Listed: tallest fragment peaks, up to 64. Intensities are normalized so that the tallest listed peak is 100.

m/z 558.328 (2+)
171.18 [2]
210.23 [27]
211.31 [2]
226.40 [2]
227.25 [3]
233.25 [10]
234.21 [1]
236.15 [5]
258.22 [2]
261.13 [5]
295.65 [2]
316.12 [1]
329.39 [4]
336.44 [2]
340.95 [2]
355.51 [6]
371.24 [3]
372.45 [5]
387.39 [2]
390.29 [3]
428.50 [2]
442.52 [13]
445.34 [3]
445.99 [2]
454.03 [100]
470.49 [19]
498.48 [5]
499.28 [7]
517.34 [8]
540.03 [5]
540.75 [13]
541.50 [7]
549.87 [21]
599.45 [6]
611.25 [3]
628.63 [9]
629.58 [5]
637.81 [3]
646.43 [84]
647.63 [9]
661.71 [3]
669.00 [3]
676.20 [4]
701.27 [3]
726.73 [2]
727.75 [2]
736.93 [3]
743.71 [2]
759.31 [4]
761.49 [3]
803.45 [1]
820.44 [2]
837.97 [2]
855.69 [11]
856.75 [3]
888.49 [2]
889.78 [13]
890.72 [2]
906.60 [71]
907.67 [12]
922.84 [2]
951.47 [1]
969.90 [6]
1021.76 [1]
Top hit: not identified

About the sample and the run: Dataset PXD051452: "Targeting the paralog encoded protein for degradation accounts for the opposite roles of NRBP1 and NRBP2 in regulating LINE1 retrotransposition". Sample species: Homo sapiens. Conditions of this sample: strain: MCF-7; material: cells; extract: immunoprecipitate, in-gel trypsin digest. The proteins were cleaved with trypsin. Fragment m/z values are accurate only to about 0.5.